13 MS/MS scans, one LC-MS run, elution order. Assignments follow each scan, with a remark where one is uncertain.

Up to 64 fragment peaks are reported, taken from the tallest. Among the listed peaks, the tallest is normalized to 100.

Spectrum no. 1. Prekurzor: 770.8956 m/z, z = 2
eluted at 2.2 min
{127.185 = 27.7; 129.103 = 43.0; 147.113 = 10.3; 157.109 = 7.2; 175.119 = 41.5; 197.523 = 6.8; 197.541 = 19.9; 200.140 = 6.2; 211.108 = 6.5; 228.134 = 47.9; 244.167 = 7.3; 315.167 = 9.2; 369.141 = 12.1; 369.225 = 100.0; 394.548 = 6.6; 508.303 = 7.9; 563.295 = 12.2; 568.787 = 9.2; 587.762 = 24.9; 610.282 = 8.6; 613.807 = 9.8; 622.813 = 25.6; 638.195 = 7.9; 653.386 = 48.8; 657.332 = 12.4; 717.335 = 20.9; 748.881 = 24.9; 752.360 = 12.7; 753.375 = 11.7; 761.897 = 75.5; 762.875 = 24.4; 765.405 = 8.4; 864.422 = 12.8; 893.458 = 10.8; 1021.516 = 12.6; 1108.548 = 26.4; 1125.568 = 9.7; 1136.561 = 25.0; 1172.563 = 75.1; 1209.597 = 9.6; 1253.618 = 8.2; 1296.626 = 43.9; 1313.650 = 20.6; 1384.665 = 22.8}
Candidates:
1. VQSTSGAQEQRPPR, 0.90
Explained peaks:
ion	m/z
y1	175.119
y3	369.225
y5	653.386
y10	1125.568
y10++	563.295
y11++	613.807
y12	1313.650
y12++	657.332
b2	228.134
b3	315.167
b11	1172.563
y1-H2O	157.109
y4-NH3	508.303
y6-NH3	765.405
y7-NH3	893.458
y9-NH3	1021.516
y10-NH3	1108.548
y11-NH3	1209.597
y12-NH3	1296.626
b2-NH3	211.108
a2	200.140
p-H2O++	761.897

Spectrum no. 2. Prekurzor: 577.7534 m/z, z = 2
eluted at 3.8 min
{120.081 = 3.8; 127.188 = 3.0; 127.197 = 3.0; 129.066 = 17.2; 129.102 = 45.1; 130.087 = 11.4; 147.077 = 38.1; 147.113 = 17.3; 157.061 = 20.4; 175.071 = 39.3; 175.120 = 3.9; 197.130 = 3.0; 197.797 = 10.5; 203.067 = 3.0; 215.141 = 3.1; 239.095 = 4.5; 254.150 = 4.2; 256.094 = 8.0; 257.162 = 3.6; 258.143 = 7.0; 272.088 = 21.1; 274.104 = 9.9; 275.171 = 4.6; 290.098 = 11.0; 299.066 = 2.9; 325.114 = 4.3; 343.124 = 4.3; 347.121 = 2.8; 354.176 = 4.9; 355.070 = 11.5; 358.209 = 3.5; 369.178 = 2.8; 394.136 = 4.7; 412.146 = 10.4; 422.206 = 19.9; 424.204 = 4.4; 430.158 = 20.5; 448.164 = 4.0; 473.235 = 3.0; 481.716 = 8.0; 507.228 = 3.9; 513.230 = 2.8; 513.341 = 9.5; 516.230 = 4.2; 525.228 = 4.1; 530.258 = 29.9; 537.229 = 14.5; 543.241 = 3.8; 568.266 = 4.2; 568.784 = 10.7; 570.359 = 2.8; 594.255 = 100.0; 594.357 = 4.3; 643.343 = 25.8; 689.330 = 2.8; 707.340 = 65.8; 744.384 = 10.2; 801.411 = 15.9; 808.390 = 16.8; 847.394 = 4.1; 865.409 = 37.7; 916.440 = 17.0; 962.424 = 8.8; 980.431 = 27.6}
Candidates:
1. SSDGTLGDM(+15.99)QK, 0.99
Explained peaks:
ion	m/z
y1	147.113
y2	275.171
y3	422.206
y4	537.229
y5	594.255
y6	707.340
y6++	354.176
y7	808.390
y8	865.409
y9	980.431
b2	175.071
b3	290.098
b4	347.121
b5	448.164
y1-H2O	129.102
y1-NH3	130.087
y2-H2O	257.162
y2-NH3	258.143
y3-CH4SO	358.209
y4-CH4SO	473.235
y5-CH4SO	530.258
y6-CH4SO	643.343
y6-H2O	689.330
y7-CH4SO	744.384
y8-CH4SO	801.411
y8-H2O	847.394
y8-H2O++	424.204
y9-CH4SO	916.440
y9-H2O	962.424
y9-H2O++	481.716
y10-H2O++	525.228
b2-H2O	157.061
b3-H2O	272.088
b5-H2O	430.158
b6-H2O	543.241
a2	147.077
int TL-H2O	197.130
int SD	203.067
int TL	215.141
int DGT-H2O	256.094
int DGT	274.104

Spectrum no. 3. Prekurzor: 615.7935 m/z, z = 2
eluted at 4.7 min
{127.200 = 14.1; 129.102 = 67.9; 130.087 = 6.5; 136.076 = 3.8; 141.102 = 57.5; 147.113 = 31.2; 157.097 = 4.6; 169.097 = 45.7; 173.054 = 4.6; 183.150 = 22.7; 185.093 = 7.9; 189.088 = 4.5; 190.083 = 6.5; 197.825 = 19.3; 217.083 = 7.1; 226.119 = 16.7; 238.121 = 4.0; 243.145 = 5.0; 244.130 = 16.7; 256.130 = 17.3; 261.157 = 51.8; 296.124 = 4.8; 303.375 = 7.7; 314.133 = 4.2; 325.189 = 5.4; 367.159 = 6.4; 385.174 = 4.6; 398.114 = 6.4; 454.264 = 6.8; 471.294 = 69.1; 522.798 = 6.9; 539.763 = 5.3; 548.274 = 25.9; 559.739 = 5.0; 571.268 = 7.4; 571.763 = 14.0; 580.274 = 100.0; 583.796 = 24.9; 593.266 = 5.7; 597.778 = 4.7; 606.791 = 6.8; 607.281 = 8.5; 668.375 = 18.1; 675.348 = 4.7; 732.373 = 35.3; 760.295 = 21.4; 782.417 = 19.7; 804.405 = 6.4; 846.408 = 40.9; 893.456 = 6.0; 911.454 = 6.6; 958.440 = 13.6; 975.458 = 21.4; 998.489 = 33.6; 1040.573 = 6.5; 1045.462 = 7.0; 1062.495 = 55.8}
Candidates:
1. APSENGGM(+15.99)PINK, 0.99
Explained peaks:
ion	m/z
y1	147.113
y2	261.157
y4	471.294
y6	675.348
y7	732.373
y8	846.408
y9	975.458
y10	1062.495
y11++	580.274
b2	169.097
b3	256.130
b4	385.174
b8	760.295
y1-H2O	129.102
y1-NH3	130.087
y2-H2O	243.145
y2-NH3	244.130
y4-NH3	454.264
y7-CH4SO	668.375
y8-CH4SO	782.417
y9-CH4SO	911.454
y9-NH3	958.440
y10-CH4SO	998.489
y10-NH3	1045.462
y11-CH4SO++	548.274
y11-H2O++	571.268
y11-NH3++	571.763
b3-H2O	238.121
b4-H2O	367.159
a2	141.102
p-CH4SO++	583.796
p-H2O++	606.791
p-NH3++	607.281
int PS-CO	157.097
int PS	185.093
int SE-CO	189.088
int SE	217.083
int PSE-H2O	296.124
int PSE	314.133
int PIN	325.189

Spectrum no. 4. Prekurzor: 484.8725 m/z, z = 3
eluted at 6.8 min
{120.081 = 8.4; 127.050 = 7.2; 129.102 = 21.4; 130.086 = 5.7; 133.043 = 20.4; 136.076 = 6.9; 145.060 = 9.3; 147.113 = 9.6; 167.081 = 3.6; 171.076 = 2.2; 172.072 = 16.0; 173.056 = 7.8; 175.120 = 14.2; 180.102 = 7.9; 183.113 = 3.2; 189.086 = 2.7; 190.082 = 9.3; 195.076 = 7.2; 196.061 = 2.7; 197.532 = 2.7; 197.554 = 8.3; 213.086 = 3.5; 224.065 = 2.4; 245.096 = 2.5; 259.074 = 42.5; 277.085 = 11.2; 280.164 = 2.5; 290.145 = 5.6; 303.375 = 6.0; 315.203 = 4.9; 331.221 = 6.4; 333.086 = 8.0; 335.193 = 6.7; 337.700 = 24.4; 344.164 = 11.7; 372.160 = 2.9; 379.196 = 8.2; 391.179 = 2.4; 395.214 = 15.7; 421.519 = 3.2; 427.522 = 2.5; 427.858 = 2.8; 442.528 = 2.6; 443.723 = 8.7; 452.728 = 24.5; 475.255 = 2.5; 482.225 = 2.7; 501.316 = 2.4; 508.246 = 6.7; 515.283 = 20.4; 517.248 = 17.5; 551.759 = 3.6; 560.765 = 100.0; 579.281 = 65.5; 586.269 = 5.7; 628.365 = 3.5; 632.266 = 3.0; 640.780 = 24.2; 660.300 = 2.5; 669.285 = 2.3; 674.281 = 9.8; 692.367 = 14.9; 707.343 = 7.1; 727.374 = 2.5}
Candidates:
1. DGC(+57.02)SEDDTLERR, 0.99
Explained peaks:
ion	m/z
y1	175.120
y2	331.221
y5++	337.700
y6++	395.214
y7++	452.728
y8++	517.248
y9++	560.765
y10++	640.780
y10+++	427.522
y11++	669.285
b2	173.056
b3	333.086
y7-H2O++	443.723
y8-H2O++	508.246
y9-H2O++	551.759
y10-NH3++	632.266
a2	145.060
immonium C(cam)	133.043
y10+++ 13C	427.858

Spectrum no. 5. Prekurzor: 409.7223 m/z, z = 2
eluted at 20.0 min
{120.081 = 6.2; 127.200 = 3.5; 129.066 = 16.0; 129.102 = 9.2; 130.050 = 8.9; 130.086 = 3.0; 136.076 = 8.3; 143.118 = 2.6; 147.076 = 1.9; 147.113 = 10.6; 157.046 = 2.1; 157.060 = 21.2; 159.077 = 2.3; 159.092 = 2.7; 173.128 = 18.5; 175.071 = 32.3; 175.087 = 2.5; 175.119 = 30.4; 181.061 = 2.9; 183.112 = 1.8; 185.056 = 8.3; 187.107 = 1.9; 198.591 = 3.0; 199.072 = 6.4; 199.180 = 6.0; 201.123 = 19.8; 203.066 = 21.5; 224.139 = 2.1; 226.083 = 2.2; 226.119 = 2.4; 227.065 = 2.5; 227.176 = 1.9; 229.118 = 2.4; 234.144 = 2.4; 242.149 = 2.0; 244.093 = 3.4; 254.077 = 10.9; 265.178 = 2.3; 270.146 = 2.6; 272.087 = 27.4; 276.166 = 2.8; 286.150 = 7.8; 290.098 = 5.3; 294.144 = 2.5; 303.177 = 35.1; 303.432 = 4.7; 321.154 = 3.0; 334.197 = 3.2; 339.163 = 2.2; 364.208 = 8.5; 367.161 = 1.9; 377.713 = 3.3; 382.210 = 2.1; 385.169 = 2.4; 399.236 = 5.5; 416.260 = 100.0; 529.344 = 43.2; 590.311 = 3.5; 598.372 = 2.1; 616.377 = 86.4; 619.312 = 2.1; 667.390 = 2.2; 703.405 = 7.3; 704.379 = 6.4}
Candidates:
1. DSSILQR, 0.35
2. DSSIIQR, 0.30
3. DSSLLQR, 0.30
Explained peaks, assuming the first:
ion	m/z
y1	175.119
y2	303.177
y3	416.260
y4	529.344
y4++	265.178
y5	616.377
y6	703.405
b2	203.066
b3	290.098
y2-NH3	286.150
y3-NH3	399.236
b2-H2O	185.056
b3-H2O	272.087
b4-H2O	385.169
a2	175.071
int SI-CO	173.128
int SI-H2O	183.112
int IL-CO	199.180
int SI	201.123
int IL	227.176
int LQ	242.149

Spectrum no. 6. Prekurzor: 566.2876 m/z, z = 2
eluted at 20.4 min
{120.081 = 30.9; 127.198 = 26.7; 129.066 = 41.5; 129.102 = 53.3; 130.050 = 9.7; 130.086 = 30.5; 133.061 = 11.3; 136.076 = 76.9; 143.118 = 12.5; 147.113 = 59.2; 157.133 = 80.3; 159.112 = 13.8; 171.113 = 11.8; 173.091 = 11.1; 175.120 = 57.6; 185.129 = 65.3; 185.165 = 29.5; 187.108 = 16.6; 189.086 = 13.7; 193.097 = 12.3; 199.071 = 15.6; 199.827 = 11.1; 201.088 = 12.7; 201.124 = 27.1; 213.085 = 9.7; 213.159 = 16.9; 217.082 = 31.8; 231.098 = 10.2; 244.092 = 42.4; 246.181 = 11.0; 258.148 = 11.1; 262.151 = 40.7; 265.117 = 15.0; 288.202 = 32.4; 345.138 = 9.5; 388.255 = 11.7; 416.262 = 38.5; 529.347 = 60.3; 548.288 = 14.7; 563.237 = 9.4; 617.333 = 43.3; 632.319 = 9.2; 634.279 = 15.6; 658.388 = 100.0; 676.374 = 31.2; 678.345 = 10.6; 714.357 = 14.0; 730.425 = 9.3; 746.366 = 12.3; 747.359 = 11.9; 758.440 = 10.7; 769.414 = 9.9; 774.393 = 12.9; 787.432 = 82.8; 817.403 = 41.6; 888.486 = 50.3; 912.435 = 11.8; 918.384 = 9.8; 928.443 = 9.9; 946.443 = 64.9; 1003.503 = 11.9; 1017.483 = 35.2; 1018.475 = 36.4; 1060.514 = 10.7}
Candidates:
1. AGDTEELQLR, 0.99
Explained peaks:
ion	m/z
y1	175.120
y2	288.202
y3	416.262
y4	529.347
y5	658.388
y6	787.432
y7	888.486
y8	1003.503
y9	1060.514
b2	129.066
b3	244.092
b4	345.138
y6-H2O	769.414

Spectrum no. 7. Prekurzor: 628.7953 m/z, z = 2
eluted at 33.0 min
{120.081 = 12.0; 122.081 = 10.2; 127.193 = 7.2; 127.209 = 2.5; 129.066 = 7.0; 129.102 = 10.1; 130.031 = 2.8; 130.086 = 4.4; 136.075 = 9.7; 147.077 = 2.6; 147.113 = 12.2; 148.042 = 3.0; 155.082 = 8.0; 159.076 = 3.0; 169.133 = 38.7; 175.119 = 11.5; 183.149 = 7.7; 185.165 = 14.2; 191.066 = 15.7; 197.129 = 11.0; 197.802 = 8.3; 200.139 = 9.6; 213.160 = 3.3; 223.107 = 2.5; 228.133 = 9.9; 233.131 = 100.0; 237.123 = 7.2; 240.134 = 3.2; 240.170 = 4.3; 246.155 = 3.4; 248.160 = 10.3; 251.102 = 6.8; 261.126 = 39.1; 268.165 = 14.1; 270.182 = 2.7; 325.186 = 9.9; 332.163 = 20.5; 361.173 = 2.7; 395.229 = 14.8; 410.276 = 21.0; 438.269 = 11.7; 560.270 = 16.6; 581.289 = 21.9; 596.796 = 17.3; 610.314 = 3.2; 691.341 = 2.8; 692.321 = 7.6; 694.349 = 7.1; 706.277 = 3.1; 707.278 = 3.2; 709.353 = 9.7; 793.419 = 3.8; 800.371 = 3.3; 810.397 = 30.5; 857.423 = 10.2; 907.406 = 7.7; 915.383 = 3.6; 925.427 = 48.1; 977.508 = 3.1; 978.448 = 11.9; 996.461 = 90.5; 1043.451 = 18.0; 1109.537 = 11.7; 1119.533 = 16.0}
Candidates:
1. M(+15.99)LADTQGEFTK, 0.99
Explained peaks:
ion	m/z
y1	147.113
y2	248.160
y3	395.229
y5	581.289
y6	709.353
y7	810.397
y8	925.427
y9	996.461
y10	1109.537
b2	261.126
b3	332.163
y1-H2O	129.102
y1-NH3	130.086
y6-H2O	691.341
y6-NH3	692.321
y8-H2O	907.406
y9-H2O	978.448
b2-CH4SO	197.129
b3-CH4SO	268.165
a2	233.131
p-CH4SO++	596.796
immonium F	120.081

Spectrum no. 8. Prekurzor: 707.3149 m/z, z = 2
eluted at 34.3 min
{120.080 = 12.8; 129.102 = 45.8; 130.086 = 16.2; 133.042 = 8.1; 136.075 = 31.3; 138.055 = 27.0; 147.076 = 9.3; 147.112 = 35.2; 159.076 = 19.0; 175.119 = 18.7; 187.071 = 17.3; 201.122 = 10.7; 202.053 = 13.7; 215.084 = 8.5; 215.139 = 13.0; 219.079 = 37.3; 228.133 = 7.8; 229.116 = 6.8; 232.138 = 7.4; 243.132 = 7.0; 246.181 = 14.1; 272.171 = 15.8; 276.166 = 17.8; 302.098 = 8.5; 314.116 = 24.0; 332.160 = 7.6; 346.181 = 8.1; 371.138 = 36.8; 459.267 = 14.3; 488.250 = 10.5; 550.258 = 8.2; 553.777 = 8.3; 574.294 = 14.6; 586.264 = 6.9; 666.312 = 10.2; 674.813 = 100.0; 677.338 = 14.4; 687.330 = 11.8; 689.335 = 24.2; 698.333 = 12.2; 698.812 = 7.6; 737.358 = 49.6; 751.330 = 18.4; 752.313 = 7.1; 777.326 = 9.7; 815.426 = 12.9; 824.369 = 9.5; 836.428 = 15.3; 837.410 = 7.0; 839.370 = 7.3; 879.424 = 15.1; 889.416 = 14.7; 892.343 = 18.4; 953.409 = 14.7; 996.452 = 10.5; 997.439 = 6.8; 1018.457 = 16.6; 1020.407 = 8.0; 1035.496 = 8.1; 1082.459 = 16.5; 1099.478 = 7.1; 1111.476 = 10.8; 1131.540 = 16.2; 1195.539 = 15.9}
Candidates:
1. AM(+15.99)IEEM(+15.99)GSFNPR, 0.99
Explained peaks:
ion	m/z
y1	175.119
y2	272.171
y6	677.338
y7	824.369
y8	953.409
y9	1082.459
y10	1195.539
b2	219.079
b3	332.160
y8-CH4SO	889.416
y9-CH4SO	1018.457
y10-CH4SO	1131.540
immonium F	120.080

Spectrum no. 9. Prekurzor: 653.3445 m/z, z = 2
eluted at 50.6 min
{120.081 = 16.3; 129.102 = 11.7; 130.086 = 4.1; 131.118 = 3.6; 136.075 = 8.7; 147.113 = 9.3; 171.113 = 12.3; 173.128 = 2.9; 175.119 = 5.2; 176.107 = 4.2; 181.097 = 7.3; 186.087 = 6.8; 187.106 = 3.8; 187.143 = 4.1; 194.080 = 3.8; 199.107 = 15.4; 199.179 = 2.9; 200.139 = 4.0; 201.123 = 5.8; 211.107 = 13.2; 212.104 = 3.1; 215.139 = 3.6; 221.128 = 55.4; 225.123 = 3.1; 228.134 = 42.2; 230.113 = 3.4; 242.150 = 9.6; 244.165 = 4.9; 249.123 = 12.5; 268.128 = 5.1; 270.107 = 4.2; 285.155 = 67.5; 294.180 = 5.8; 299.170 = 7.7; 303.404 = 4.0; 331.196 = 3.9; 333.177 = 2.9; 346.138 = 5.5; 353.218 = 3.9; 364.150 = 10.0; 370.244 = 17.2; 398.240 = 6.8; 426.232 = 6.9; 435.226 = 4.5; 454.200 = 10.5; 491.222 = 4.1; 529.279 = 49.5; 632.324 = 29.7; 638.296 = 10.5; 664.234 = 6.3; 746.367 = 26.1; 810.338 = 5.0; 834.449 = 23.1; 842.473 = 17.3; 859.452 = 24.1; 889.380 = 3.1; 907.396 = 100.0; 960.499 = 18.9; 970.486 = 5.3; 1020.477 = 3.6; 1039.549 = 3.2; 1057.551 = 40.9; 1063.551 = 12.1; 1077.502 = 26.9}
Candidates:
1. TFPTINPTTGEK, 0.90
Explained peaks:
ion	m/z
y1	147.113
y3	333.177
y6	632.324
y7	746.367
y8	859.452
y9	960.499
y10	1057.551
y10++	529.279
b2	249.123
y1-H2O	129.102
y1-NH3	130.086
y10-H2O	1039.549
a2	221.128
int PTIN	426.232
immonium F	120.081
Probably mixed in: VQGLPGDFC(+57.02)SPK (2+), giving b2 228.134, y2 244.165, b3 285.155, y3 331.196, b4 398.240, y5 638.296, y8 907.396, y9 1020.477, y10 1077.502

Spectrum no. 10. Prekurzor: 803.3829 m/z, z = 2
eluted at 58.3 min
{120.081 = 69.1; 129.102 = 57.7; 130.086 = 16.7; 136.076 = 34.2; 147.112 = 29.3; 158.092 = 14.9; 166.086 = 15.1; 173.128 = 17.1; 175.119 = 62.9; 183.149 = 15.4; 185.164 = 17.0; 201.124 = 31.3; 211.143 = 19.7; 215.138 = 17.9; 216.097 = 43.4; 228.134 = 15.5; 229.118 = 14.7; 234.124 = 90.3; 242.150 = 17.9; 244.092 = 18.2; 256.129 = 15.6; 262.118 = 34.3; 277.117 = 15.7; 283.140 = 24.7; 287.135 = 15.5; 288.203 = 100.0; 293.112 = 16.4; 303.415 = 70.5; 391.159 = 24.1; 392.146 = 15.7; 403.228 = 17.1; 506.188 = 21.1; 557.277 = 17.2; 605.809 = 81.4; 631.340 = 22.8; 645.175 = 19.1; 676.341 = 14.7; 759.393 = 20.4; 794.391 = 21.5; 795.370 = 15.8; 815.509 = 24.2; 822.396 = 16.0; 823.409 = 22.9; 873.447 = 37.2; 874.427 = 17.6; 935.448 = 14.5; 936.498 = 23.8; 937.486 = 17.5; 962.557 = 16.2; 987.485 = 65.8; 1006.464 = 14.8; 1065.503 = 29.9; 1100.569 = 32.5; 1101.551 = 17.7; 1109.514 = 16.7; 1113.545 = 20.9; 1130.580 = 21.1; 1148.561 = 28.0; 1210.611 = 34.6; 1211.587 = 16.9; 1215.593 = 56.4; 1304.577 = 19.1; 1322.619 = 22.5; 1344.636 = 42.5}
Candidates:
1. NFEDLNNQLDDIR, 0.99
Explained peaks:
ion	m/z
y1	175.119
y2	288.203
y3	403.228
y5	631.340
y6	759.393
y7	873.447
y8	987.485
y9	1100.569
y10	1215.593
y11	1344.636
b2	262.118
b3	391.159
b4	506.188
y1-NH3	158.092
a2	234.124
int FED	392.146
immonium F	120.081

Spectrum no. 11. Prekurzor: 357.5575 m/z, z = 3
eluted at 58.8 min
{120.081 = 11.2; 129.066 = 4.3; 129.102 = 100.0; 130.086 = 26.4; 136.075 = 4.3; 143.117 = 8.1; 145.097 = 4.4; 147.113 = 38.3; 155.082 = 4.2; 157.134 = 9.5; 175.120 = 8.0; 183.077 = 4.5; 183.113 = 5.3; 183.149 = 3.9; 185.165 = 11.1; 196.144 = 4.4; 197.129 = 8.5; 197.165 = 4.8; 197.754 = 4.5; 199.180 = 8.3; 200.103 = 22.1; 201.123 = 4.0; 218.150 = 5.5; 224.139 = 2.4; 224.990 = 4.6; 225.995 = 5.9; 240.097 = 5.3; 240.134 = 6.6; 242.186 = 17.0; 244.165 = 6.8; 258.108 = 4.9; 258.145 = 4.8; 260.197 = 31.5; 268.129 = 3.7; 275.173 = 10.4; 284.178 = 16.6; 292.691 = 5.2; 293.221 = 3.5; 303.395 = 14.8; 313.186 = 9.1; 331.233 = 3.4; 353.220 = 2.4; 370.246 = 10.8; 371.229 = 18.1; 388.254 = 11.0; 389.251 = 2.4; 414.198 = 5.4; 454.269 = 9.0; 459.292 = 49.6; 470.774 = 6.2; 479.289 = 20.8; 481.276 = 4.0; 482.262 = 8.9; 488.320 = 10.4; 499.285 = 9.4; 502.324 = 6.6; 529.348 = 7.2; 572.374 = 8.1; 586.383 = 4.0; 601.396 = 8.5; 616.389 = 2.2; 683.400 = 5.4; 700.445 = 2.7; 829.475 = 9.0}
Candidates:
1. LKEQIAQLK, 0.99
Explained peaks:
ion	m/z
y1	147.113
y2	260.197
y3	388.254
y4	459.292
y5	572.374
y7	829.475
y8++	479.289
b2	242.186
b3	371.229
b4	499.285
b6	683.400
y1-H2O	129.102
y1-NH3	130.086
y3-H2O	370.246
y8-NH3++	470.774
b3-H2O	353.220
b4-H2O	481.276
b4-NH3	482.262
b8-NH3++	454.269
int AQ	200.103
int EQ-H2O	240.097
int KE-H2O	240.134
int EQ	258.108
int KE	258.145
int QIA	313.186

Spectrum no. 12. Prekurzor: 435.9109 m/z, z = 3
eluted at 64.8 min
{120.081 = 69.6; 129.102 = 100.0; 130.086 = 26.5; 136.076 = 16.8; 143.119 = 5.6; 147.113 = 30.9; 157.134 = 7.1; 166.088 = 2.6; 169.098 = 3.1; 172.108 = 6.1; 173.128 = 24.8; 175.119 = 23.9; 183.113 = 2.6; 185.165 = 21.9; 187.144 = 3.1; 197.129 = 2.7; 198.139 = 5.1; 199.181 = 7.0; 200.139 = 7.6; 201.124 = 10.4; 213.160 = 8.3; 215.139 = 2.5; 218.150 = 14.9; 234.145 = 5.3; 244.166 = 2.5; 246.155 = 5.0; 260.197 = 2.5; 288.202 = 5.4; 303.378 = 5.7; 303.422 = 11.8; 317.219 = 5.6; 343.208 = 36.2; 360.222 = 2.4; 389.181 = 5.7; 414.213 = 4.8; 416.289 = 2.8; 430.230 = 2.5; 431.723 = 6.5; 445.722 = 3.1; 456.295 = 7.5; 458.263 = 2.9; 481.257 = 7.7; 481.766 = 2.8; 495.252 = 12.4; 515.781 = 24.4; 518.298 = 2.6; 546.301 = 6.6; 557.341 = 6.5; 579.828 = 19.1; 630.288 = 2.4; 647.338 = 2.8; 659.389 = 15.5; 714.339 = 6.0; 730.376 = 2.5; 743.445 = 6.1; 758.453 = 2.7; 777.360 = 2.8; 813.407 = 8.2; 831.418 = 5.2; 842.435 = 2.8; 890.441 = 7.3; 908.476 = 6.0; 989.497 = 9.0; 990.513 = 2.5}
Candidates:
1. FKDRDDIVVAK, 0.99
Explained peaks:
ion	m/z
y1	147.113
y2	218.150
y3	317.219
y4	416.289
y8++	458.263
y9++	515.781
y10++	579.828
b6	777.360
b6++	389.181
b7	890.441
b7++	445.722
b8	989.497
b8++	495.252
y1-H2O	129.102
y1-NH3	130.086
y2-H2O	200.139
y2-NH3	201.124
p-NH3+++	430.230
immonium F	120.081

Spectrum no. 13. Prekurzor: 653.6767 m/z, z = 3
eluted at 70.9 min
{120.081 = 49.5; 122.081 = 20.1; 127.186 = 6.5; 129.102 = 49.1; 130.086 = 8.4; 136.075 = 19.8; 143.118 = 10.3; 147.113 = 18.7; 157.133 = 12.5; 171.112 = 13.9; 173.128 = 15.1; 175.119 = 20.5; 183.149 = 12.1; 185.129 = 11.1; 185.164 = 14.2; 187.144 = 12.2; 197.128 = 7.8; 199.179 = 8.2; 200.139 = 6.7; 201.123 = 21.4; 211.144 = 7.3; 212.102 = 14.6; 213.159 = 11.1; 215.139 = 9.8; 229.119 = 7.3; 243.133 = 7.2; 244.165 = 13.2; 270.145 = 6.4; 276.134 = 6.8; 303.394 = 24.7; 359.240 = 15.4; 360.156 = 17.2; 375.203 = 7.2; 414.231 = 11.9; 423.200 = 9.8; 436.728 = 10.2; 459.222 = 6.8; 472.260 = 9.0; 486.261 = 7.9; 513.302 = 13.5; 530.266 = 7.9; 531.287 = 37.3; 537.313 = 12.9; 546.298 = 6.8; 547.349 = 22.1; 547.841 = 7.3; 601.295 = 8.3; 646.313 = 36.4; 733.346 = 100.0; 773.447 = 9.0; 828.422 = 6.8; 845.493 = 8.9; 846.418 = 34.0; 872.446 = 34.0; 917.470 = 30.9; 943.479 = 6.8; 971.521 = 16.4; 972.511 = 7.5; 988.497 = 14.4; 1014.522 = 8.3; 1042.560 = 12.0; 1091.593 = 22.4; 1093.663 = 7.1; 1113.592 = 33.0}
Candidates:
1. VKGDLPFDVAALSDGDLAR, 0.99
Explained peaks:
ion	m/z
y1	175.119
y3	359.240
y5	531.287
y6	646.313
y7	733.346
y9	917.470
y10	988.497
b5	513.302
b8	872.446
b8++	436.728
b9	971.521
b9++	486.261
b10	1042.560
b11	1113.592
y8-H2O	828.422
b2-NH3	211.144
int VA-CO	143.118
int AL-CO	157.133
int VA	171.112
int LS-CO	173.128
int AL	185.129
int LS	201.123
int DL	229.119
int PFD	360.156
int KGDL	414.231
int PFDV	459.222
int PFDVAA	601.295
immonium F	120.081

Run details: Digestion protease: trypsin. Method used for fragmentation: HCD.